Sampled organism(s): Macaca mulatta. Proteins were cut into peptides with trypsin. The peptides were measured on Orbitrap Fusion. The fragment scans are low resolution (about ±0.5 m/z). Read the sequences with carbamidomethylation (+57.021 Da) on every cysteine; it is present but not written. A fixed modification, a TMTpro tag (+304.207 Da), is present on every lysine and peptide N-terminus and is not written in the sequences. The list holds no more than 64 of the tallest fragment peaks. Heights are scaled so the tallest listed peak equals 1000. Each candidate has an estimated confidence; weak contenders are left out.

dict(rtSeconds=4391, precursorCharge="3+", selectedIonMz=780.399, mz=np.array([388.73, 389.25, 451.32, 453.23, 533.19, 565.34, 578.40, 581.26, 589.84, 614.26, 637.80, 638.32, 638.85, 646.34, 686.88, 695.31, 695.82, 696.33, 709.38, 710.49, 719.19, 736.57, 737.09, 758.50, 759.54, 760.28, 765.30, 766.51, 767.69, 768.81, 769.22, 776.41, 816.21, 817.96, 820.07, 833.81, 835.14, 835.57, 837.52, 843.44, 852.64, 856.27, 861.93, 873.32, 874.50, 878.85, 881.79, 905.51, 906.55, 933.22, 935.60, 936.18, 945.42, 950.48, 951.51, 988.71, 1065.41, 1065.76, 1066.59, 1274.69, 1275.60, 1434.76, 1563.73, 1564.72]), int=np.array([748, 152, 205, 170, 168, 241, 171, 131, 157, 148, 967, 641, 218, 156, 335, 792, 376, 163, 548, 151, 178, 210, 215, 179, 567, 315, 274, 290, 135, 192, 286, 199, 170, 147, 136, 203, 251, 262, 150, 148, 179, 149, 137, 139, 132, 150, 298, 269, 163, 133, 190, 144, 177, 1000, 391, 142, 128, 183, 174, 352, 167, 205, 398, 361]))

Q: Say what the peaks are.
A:
* 451.32 = y1 +K
* 565.34 = y2 +N
* 776.41 = y4 +PN
* 388.73 = y4++
* 905.51 = y5 +E
* 453.23 = y5++
* 1065.41 = y6 +C
* 589.84 = y7++ +L
* 695.31 = y9++ +PN
* 816.21 = y12++ +GPS
* 881.79 = y13++ +M
* 578.40 = b2 +LC
* 709.38 = b3 +M
* 766.51 = b4 +G
* 950.48 = b6 +PS
* 1274.69 = b9 +PNL
* 637.80 = b9++
* 1434.76 = b10 +C
* 1563.73 = b11 +E
* 945.42 = b14++ +PNN
* 758.50 = y4-H2O
* 936.18 = b14-H2O++
* 710.49 = b3 M+1
* 767.69 = b4 M+1
* 906.55 = y5 M+1
* 951.51 = b6 M+1
* 1275.60 = b9 M+1
* 1564.72 = b11 M+1

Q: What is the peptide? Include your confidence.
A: LCMGPSPNLCEPNNK
ID confidence: 0.99
Other contenders: none found

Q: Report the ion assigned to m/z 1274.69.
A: The identity of the m/z 1274.69 peak is b9: the first 9 residues (LCMGPSPNL), charge 1+.

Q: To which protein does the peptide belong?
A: Serotransferrin (TF, F7DHR8), residues 516 to 530; number of other genes with the same peptide: 1.

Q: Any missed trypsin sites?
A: There are none.

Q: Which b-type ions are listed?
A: b2, b3, b4, b6, b9, b10, b11 and b14.